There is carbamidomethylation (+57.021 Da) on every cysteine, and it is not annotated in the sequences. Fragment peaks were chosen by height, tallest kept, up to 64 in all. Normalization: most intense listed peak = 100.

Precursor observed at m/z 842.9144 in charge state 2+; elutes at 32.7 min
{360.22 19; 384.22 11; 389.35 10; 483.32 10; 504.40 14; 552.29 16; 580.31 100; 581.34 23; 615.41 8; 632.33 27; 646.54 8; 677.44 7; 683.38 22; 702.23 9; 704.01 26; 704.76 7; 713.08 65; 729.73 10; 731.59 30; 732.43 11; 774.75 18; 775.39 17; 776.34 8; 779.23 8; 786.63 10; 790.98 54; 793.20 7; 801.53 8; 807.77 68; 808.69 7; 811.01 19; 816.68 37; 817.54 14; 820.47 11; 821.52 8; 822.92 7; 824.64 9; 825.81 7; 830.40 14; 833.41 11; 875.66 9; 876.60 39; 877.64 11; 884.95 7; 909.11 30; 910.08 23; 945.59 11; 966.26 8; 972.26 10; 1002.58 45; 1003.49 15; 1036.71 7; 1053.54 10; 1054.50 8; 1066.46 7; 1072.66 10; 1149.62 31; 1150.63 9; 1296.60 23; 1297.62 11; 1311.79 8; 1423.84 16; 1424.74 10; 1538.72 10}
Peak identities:
  504.40 y(4)
  632.33 y(5)
  731.59 y(6)
  830.40 y(7)
  945.59 y(8)
  1002.58 y(9)
  1149.62 y(10)
  1296.60 y(11)
  1424.74 y(12)
  713.08 y(12)^2
  389.35 b(3)
  683.38 b(5)
  1053.54 b(9)
  1423.84 b(12)
  1538.72 b(13)
  615.41 y(5)-NH3
  704.01 y(12)-H2O^2
  1036.71 b(9)-NH3
  732.43 y(6)+i
  1003.49 y(9)+i
  1054.50 b(9)+i
  1150.63 y(10)+i
  1297.62 y(11)+i
Interpretation: FIQM(ox)FGDVVQEIDK [high]
Modified residues: oxidation on M4; Formula: C76H117N17O24S; Precursor mass error: -2.1 ppm; Matched intensity: 38%; Backbone bonds with an ion: 11 of 13; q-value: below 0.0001; Neutral mass: 1683.814 Da; Order not shown by the fragments: F1-I2, E11-I12

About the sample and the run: Sample from Eubacterium limosum. Conditions of this sample: strain: ATCC 8486; material: cells; medium: defined medium with 50 mM proline betaine; treatment: growth substrate proline betaine. Proteins were subjected to digestion with trypsin. Measurements were performed with Orbitrap Fusion as the instrument. Fragments were measured at unit resolution, so match them within 0.5 m/z.